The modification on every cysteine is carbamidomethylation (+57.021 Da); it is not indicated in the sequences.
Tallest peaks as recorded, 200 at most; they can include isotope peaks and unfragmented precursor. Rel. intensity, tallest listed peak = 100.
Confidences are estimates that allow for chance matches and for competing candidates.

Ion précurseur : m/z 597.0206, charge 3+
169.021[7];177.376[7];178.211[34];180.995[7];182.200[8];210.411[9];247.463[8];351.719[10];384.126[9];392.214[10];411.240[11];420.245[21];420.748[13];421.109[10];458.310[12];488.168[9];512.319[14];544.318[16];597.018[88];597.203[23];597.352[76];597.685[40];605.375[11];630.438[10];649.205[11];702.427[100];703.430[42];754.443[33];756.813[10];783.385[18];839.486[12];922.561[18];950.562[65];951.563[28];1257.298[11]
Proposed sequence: LRIELEPVHPFVALR, 90%
Mods: none
Formula: C84H137N23O20
Monoisotopic mass: 1788.0410 Da
Error: -0.6 ppm
Bond coverage: 6 of 14
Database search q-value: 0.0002
Protein match: Delta(24)-sterol reductase (MSMEG_6283, A0R5R4)
Position in protein: 167-181
What each peak is: 702.427 (y6), 597.018 (precursor 3+), 597.352 (precursor 3+ 13C), 950.562 (b8), 703.430 (y6 13C), 597.685 (precursor 3+ 13C2), 754.443 (b6), 951.563 (b8 13C), 420.245 (y7 2+), 544.318 (b9 2+), 512.319 (b4), 420.748 (y7 2+ 13C), 839.486 (y7), 458.310 (y4), 605.375 (y5), 351.719 (y6 2+)

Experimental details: The sample was prepared from Mycolicibacterium smegmatis. Sample conditions: material: cells; genotype: CarD-FLAG; treatment: anhydrotetracycline induction; dose: 1 ng/mL anhydrotetracycline; time: stationary phase (24 h); medium: Middlebrook 7H9 with 0.2% glycerol and 0.05% Tween 80; extract: anti-FLAG immunoprecipitation eluate. Enzyme: trypsin. For these measurements the instrument was Orbitrap Fusion Lumos and fragmentation was done by HCD.